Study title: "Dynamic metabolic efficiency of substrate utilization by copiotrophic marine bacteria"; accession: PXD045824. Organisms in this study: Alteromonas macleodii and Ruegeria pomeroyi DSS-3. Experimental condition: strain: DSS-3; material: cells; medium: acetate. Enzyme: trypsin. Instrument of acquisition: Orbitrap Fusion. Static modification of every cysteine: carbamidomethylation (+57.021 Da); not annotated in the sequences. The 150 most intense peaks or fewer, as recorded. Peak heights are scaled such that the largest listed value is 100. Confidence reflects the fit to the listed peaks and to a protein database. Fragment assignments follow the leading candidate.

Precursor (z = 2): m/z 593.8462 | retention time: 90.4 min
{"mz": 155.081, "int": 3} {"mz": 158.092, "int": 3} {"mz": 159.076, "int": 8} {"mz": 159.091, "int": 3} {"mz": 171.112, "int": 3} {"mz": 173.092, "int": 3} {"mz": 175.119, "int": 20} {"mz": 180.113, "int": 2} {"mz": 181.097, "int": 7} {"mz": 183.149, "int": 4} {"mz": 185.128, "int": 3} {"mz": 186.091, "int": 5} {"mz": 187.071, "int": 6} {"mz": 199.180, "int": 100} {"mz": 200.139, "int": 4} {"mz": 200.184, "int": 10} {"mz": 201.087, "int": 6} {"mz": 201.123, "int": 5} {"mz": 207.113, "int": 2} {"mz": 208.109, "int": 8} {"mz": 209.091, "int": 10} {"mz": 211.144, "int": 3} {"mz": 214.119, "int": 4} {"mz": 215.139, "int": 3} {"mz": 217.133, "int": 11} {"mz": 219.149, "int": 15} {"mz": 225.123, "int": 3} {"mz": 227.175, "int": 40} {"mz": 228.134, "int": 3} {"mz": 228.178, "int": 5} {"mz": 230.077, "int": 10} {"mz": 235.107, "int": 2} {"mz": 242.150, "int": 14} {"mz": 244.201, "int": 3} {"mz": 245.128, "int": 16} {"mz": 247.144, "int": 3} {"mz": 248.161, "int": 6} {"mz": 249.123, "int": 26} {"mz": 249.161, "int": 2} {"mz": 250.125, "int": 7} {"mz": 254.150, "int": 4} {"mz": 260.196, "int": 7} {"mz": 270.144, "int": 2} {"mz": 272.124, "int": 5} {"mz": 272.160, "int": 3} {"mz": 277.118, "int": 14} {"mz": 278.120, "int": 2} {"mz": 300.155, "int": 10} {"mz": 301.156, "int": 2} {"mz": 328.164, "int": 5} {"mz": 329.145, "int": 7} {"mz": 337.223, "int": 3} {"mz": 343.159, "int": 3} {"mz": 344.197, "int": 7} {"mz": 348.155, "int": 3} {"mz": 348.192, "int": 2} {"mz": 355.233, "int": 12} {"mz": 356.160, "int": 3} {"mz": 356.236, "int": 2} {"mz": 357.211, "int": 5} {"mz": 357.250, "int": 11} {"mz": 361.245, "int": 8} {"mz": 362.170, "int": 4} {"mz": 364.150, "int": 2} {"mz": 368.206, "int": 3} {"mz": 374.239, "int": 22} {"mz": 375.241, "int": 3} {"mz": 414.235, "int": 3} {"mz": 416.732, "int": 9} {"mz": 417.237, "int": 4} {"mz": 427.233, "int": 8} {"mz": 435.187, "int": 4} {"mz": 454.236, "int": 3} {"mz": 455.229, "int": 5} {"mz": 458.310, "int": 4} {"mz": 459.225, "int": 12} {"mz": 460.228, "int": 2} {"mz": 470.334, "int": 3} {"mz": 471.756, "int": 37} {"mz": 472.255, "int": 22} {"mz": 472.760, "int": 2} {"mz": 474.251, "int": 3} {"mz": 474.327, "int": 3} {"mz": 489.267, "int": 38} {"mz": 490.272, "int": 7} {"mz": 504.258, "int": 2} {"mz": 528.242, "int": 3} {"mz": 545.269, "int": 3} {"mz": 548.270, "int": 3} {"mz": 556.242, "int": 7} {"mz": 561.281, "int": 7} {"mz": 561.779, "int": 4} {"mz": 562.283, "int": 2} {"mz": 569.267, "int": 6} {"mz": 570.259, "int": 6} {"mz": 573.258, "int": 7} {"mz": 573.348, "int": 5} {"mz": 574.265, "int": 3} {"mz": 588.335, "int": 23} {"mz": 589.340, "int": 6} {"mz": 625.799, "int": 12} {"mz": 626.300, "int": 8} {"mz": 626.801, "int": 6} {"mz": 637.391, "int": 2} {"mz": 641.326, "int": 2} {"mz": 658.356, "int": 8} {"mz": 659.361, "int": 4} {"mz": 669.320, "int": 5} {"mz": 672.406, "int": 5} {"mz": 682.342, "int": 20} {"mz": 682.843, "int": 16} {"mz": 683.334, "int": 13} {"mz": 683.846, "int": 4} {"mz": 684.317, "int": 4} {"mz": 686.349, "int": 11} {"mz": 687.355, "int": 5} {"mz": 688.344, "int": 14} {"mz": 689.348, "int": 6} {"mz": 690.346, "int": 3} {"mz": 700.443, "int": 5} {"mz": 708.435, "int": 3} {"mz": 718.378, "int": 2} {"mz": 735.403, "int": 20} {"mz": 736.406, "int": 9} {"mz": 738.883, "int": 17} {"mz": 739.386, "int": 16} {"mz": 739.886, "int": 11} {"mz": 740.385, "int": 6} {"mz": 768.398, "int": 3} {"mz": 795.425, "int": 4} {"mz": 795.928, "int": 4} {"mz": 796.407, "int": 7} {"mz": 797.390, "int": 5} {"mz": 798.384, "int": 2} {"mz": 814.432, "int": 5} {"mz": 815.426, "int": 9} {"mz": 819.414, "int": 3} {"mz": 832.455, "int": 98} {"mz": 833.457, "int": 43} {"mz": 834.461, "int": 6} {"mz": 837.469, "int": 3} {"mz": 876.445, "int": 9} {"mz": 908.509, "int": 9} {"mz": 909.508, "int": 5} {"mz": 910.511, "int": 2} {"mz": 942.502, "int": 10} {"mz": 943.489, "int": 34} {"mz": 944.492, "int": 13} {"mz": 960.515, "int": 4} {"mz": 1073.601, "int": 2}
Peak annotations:
- a2, 199.18
- int NL-CO, 200.14
- a2 M+1, 200.18
- int PF-CO, 217.13
- int FV-CO, 219.15
- b2, 227.18
- int NL, 228.13
- b2 M+1, 228.18
- int DN, 230.08
- int IQ, 242.15
- int PF, 245.13
- int FV, 247.14
- y2, 260.20
- int VDN, 329.15
- b3-H2O, 337.22
- int DNL, 343.16
- int PFV, 344.20
- b3, 355.23
- b3 M+1, 356.24
- y3-NH3, 357.21
- int FVD, 362.17
- y6++, 368.21
- y3, 374.24
- y3 M+1, 375.24
- y7++, 416.73
- y7++ M+1, 417.24
- int PFVD, 459.23
- int PFVD M+1, 460.23
- y8-H2O++, 471.76
- int QPFV, 472.26
- y4, 489.27
- y4 M+1, 490.27
- y5, 588.34
- y5 M+1, 589.34
- int PFVDNL, 686.35
- int PFVDNL M+1, 687.36
- y6-NH3, 718.38
- y6, 735.40
- y6 M+1, 736.41
- y7-NH3, 815.43
- y7, 832.46
- y7 M+1, 833.46
- y7 M+2, 834.46
- y8-H2O, 942.50
- y8-NH3, 943.49
- y8-NH3 M+1, 944.49
- y8, 960.52
- y9, 1073.60
Proposed peptide: IIQPFVDNLK (confident)
PTMs: none
Elemental formula: C56H91N13O15
Precursor error: +1.8 ppm
Matched intensity: 56%
Bond coverage: 8 of 9
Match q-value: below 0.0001
Source protein: Oligopeptide/dipeptide uptake family ABC transporter, periplasmic substrate-binding protein (yejA, Q5LMM6)
Residues: 487-496
Stretches of unproven order: L9-K10